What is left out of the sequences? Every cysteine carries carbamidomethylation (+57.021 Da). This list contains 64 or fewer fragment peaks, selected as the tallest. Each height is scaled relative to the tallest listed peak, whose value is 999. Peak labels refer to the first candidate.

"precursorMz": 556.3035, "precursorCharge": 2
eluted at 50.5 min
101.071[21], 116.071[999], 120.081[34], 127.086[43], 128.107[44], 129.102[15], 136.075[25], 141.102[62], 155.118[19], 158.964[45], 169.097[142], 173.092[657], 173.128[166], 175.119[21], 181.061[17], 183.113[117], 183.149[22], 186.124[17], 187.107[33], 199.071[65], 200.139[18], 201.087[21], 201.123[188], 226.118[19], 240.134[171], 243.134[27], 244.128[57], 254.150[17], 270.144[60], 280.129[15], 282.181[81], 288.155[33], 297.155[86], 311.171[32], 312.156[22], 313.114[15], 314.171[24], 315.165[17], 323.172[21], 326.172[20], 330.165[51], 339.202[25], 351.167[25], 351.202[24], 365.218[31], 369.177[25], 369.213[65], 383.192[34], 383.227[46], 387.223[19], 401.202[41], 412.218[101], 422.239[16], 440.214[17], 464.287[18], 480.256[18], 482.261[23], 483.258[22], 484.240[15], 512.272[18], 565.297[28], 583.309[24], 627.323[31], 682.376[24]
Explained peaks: 116.07: y1, 173.09: y2, 244.13: y3, 315.17: y4, 412.22: y5, 483.26: y6, 201.12: b2, 387.22: b4, 226.12: y3-H2O, 297.16: y4-H2O, 183.11: b2-H2O, 282.18: b3-H2O, 369.21: b4-H2O, 682.38: b7-H2O, 173.13: a2, 141.10: int(AP-CO), 169.10: int(AP), 187.11: int(VS), 201.09: int(EA), 240.13: int(APA), 243.13: int(IE), 270.14: int(TVS-H2O), 288.16: int(TVS), 311.17: int(APAA), 312.16: int(SIE-H2O), 314.17: int(IEA), 330.17: int(SIE), 369.18: int(EAPA), 401.20: int(SIEA)
Suggested sequence: VTVSIEAPAAGP
Chance of being right: 99%
Runners-up: n/a
Molecular formula: C49H82N12O17; Theoretical neutral mass: 1110.5921 Da; Error: +0.3 ppm; Share of listed intensity explained: 79%; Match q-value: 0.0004; Taxon: Mus musculus; Order not fixed by the main ion series: V1-T2, V3-S4, I5-E6

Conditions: The specimen is from Mus musculus. Recorded for this sample: strain: CD1; material: plasma; extract: heparin-bound fraction; health: normal pancreas. Digestion protease: trypsin. The spectra were recorded on Q Exactive.